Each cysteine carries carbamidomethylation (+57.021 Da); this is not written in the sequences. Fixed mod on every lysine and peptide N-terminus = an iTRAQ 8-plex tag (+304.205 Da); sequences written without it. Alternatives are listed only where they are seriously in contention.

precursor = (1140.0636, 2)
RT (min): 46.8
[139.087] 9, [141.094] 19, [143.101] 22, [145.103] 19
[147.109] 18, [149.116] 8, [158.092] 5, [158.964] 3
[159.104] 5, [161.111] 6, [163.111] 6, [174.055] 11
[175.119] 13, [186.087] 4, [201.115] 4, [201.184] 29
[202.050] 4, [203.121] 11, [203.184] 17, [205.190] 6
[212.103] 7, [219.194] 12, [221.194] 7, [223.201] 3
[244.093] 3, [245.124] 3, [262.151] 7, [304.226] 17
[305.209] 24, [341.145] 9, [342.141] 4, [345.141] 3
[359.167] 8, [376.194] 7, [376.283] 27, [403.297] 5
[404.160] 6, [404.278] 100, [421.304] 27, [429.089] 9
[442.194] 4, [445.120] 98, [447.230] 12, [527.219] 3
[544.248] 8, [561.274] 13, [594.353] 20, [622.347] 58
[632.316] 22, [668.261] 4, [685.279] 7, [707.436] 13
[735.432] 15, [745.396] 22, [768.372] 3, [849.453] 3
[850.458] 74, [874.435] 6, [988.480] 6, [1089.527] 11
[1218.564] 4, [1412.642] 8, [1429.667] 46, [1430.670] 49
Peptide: VW[+31.9898]LDPNETNEIANANSR [90%]
Mods: dioxidation on W2; Elemental formula: C89[13C]7H151N28[15N]O35; Calculated monoisotopic mass: 2278.1133 Da; Error: -0.3 ppm; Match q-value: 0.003; Protein match: Large ribosomal subunit protein eL19 (Rpl19, P84100); Residues: 22-38
Fragment ions: [(175.119, "y1"), (262.151, "y2"), (376.194, "y3"), (447.230, "y4"), (561.274, "y5"), (632.316, "y6"), (745.396, "y7"), (874.435, "y8"), (988.480, "y9"), (1089.527, "y10"), (1218.564, "y11"), (1429.667, "y13"), (404.278, "b1"), (622.347, "b2"), (735.432, "b3"), (850.458, "b4"), (158.092, "y1-NH3"), (245.124, "y2-NH3"), (359.167, "y3-NH3"), (544.248, "y5-NH3"), (1412.642, "y13-NH3"), (376.283, "a1"), (594.353, "a2"), (707.436, "a3"), (186.087, "int(AN)"), (212.103, "int(PN)"), (244.093, "int(NE)"), (341.145, "int(PNE)"), (345.141, "int(NET)"), (442.194, "int(PNET)"), (685.279, "int(PNETNE)"), (305.209, "tag ion"), (1430.670, "y13 13C")]

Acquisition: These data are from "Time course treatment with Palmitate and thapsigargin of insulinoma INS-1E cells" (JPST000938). Origin (species): Rattus rattus. Sample conditions: material: INS-1E insulinoma cells; strain: INS-1E. Proteins were proteolysed with trypsin. Instrument and fragmentation method: LTQ Orbitrap Velos, HCD.